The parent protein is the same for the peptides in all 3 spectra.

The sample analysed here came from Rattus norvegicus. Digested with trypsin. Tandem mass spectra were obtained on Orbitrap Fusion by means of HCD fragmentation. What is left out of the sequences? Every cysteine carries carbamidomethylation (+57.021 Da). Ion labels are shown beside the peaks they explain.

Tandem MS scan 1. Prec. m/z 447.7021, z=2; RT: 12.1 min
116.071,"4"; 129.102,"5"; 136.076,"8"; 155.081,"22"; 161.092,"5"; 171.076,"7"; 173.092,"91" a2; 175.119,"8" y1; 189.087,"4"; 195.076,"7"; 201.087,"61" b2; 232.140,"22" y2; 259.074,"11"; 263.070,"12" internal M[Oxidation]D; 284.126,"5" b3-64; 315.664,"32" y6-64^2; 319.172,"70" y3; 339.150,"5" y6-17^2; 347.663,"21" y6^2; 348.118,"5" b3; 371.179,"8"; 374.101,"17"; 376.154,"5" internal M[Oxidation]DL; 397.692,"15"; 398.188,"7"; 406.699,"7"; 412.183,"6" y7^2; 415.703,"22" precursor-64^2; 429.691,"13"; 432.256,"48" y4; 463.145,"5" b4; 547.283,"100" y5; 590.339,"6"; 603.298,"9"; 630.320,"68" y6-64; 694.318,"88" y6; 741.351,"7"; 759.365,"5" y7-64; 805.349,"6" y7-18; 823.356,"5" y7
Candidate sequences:
1. AEM[Oxidation]DLSGR (confidence 99%)

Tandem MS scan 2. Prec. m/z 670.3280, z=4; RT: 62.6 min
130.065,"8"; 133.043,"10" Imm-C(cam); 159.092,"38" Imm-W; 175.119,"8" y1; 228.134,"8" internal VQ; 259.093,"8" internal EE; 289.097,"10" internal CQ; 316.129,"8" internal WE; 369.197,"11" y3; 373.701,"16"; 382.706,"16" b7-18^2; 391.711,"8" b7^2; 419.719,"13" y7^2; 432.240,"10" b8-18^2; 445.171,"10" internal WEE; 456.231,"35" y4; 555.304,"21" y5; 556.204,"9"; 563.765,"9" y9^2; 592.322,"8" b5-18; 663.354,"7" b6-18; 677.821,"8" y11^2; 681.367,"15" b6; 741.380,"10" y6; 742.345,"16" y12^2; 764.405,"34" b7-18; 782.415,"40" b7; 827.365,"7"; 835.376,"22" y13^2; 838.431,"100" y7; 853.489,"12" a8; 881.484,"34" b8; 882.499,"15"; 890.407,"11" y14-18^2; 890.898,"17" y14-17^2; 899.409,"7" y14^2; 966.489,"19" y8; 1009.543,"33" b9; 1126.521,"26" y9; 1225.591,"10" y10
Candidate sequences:
1. EIRPNATVQWEEVCQPWVSGHR (confidence 99%)

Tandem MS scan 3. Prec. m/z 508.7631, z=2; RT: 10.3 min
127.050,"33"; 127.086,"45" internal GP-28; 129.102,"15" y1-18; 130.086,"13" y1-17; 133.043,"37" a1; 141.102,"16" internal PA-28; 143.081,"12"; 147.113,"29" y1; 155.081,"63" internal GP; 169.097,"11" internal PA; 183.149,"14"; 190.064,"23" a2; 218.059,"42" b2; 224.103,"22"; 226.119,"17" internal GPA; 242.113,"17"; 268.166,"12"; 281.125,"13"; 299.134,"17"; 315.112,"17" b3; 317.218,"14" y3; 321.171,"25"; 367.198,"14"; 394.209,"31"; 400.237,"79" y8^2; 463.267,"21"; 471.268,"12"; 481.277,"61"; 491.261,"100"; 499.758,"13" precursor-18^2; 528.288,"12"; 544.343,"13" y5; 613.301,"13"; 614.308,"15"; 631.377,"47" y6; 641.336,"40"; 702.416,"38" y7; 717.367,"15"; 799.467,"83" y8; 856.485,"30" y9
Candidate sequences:
1. CGPASVQAVK (confidence 99%)

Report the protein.
Coagulation factor XIII A chain (F13a1, O08619).

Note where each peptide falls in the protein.
AEMDLSGR (246-253), CGPASVQAVK (410-419), EIRPNATVQWEEVCQPWVSGHR (683-704).

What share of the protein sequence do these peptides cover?
5% of the sequence (40 out of 732 residues).